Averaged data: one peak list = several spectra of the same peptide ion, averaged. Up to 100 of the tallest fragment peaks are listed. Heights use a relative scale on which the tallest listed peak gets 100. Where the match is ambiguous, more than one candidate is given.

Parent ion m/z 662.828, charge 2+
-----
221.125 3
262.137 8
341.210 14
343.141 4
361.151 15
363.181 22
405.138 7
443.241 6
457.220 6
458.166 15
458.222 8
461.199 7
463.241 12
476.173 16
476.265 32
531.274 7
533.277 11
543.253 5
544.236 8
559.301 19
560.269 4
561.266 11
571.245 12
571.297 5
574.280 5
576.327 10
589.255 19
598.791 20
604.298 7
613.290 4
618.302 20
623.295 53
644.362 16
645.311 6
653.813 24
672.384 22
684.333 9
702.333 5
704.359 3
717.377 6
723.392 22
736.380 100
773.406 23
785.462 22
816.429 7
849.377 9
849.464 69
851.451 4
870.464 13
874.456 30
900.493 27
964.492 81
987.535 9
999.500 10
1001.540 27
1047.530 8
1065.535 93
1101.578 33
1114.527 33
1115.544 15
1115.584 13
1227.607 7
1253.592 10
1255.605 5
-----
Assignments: y2+ +DK = 262.137 | y3+ +T = 363.181 | y4+ +L = 476.265 | y5+ +M(ox) = 623.295 | y6+ +L = 736.380 | y7+ +L = 849.464 | y8+ +D = 964.492 | y9+ +T = 1065.535 | y9++ = 533.277 | y10++ +M = 598.791 | y11+ +G = 1253.592 | b4+ = 361.151 | b5+ +D = 476.173 | b6+ +L = 589.255 | b7+ +L = 702.333 | b8+ +M(ox) = 849.377 | y5-CH4SO+ = 559.301 | y6-CH4SO+ = 672.384 | y7-CH4SO+ = 785.462 | y8-CH4SO+ = 900.493 | y9-CH4SO+ = 1001.540 | y9-H2O+ = 1047.530 | y11-H2O++ = 618.302 | b4-H2O+ = 343.141 | b5-H2O+ = 458.166 | b6-H2O+ = 571.245 | b7-H2O+ = 684.333 | b10-CH4SO+ = 999.500 | b11-CH4SO+ = 1114.527 | a6+ = 561.266 | precursor-H2O++ = 653.813 | internal GMTD = 405.138 | internal TDLL = 443.241 | internal MTDL = 461.199 | b11-CH4SO+ iso1 = 1115.544
Matches:
  AGMTDLLM(ox)LTDK, probability 99%
PTMs: oxidation on M8
Chemical formula: C55H97N13O20S2
Theoretical neutral mass: 1323.6414 Da
Matched intensity: 74%
Stretches of unproven order: D11-K12

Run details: The sample derives from Zea mays. How were the ions fragmented? By CID.